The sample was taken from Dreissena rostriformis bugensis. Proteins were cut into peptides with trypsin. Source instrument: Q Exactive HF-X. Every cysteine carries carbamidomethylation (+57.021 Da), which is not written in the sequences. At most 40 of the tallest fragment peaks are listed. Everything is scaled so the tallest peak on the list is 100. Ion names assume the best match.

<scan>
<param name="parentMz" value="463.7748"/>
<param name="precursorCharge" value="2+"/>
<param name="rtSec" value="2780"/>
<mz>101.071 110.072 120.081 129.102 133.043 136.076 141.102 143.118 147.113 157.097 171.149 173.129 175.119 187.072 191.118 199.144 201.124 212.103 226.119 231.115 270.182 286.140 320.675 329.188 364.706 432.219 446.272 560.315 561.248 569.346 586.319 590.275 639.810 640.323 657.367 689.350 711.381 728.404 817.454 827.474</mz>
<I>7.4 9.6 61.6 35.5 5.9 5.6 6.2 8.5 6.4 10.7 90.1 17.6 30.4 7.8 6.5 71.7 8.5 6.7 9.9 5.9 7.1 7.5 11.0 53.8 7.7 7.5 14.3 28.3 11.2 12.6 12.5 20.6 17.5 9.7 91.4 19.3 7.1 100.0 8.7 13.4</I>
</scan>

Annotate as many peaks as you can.
* 175.119 = y1 +R
* 446.272 = y4 +SAL
* 560.315 = y5 +N
* 657.367 = y6 +P
* 329.188 = y6++
* 728.404 = y7 +A
* 364.706 = y7++
* 827.474 = y8 +V
* 199.144 = b2 +VV
* 270.182 = b3 +A
* 320.675 = y6-NH3++
* 711.381 = y7-NH3
* 171.149 = a2
* 212.103 = PN internal

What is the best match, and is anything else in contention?
  VVAPNSALR (99%)